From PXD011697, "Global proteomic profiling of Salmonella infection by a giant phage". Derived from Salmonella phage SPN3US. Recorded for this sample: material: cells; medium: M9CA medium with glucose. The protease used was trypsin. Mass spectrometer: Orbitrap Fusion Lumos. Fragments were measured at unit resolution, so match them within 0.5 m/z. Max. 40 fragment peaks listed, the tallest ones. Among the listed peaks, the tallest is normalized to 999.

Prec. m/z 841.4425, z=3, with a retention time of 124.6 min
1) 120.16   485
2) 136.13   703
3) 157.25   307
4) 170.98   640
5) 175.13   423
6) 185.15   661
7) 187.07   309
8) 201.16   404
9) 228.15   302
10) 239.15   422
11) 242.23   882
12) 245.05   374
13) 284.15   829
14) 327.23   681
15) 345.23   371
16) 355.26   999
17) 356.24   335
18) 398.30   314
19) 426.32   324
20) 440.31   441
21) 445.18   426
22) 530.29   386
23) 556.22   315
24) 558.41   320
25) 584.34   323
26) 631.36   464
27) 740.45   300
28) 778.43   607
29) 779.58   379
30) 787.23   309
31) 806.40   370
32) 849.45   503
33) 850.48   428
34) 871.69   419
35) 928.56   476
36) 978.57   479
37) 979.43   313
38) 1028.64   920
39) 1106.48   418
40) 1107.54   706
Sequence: LGLALAEDEIDYLQEAFTK[Carbamidomethyl]LGR 0.75
Measured neutral mass: 2521.306 Da
Marked peaks:
b4 355.26
b3 284.15
Y immonium 136.13
b2 170.98
y6 778.43
y7 849.45
F immonium 120.16
y8 978.57
y5 631.36
y1 175.13
y9 1106.48
y4 530.29
y6 isotope 779.58
y3 345.23
y13^2+ 806.40
b4 isotope 356.24
y8 isotope 979.43